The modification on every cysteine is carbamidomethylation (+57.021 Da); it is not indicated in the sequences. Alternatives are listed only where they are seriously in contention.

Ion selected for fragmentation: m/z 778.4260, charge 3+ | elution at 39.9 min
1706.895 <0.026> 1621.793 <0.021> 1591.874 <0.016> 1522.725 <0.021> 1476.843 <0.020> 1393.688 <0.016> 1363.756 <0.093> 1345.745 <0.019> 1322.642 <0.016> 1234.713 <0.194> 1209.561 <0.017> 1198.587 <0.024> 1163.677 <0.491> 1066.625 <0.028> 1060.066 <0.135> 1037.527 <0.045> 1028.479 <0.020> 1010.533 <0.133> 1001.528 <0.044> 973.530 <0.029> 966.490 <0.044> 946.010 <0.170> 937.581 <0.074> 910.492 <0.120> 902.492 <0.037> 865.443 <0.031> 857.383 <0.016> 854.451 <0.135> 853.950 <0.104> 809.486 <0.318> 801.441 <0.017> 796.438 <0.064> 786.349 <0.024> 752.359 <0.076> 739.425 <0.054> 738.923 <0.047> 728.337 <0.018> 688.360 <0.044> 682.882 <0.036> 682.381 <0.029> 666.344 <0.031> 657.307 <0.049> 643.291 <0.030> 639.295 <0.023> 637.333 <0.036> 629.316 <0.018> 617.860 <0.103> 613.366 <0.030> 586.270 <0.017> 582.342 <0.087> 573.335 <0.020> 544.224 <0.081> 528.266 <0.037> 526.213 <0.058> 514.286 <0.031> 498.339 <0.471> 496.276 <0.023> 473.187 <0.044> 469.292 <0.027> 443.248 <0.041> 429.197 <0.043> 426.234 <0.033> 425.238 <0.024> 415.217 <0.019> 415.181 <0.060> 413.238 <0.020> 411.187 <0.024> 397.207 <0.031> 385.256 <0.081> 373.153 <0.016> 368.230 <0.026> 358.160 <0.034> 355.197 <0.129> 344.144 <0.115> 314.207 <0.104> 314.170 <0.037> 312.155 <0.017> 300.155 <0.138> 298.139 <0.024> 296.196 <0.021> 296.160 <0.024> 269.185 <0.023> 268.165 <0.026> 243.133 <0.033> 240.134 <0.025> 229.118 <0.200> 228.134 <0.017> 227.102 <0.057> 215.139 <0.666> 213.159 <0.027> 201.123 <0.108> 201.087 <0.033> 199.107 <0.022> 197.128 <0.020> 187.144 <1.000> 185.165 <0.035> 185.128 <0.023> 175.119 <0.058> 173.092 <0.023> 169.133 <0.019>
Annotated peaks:
m/z 175.119: y1 +R
m/z 385.256: y3 +PL
m/z 498.339: y4 +L
m/z 613.366: y5 +D
m/z 809.486: y7 +PV
m/z 937.581: y8 +K
m/z 469.292: y8^2
m/z 1066.625: y9 +E
m/z 1163.677: y10 +P
m/z 582.342: y10^2
m/z 1234.713: y11 +A
m/z 617.860: y11^2
m/z 1363.756: y12 +E
m/z 682.381: y12^2
m/z 1476.843: y13 +L
m/z 738.923: y13^2
m/z 1591.874: y14 +D
m/z 796.438: y14^2
m/z 1706.895: y15 +D
m/z 853.950: y15^2
m/z 910.492: y16^2 +L
m/z 946.010: y17^2 +A
m/z 1010.533: y18^2 +E
m/z 1060.066: y19^2 +V
m/z 215.139: b2 +TL
m/z 314.207: b3 +V
m/z 443.248: b4 +E
m/z 514.286: b5 +A
m/z 368.230: y3-17
m/z 573.335: y10-18^2
m/z 1345.745: y12-18
m/z 1001.528: y18-18^2
m/z 197.128: b2-18
m/z 296.196: b3-18
m/z 425.238: b4-18
m/z 496.276: b5-18
m/z 966.490: b18-17^2
m/z 187.144: a2
m/z 173.092: internal EA-28
m/z 185.128: internal AL
m/z 185.165: internal LV-28
m/z 199.107: internal PE-28
m/z 201.087: internal EA
m/z 201.123: internal VE-28
m/z 213.159: internal LV
m/z 227.102: internal PE
m/z 229.118: internal VE
m/z 243.133: internal LE
m/z 296.160: internal EAL-18
m/z 298.139: internal EAP
m/z 300.155: internal VEA
m/z 312.155: internal PVD
m/z 314.170: internal EAL
m/z 344.144: internal LDD
m/z 355.197: internal PEK
m/z 358.160: internal DLE
m/z 413.238: internal LVEA
m/z 415.181: internal ALDD
m/z 426.234: internal APEK
m/z 429.197: internal EALD
m/z 473.187: internal DDLE
m/z 666.344: internal PEKPVD
m/z 682.882: y12^2 M+1
m/z 739.425: y13^2 M+1
m/z 854.451: y15^2 M+1
Assignment: TLVEALDDLEAPEKPVDLPLR
Conf.: 99%
Chemical formula: C104H173N25O35
Precursor mass error: +1.5 ppm
Source protein: Elongation factor 1-alpha (tuf, O27132)
Position in protein: 196-216
Organism: Methanothermobacter thermautotrophicus
Measured neutral mass: 2332.256 Da
Likely co-fragmented peptide: GGTNPM[Oxidation]QVGLGLGVATIDTLM[Oxidation]TR, charge 3, m/z 778.73; its peaks: y5 637.333, y6 752.359, y7 865.443, b11 1028.479, y9 1037.527, b13 1198.587

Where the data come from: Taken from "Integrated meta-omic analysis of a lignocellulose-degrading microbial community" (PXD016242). Digestion protease: trypsin. Spectra from Q Exactive, fragmentation method HCD.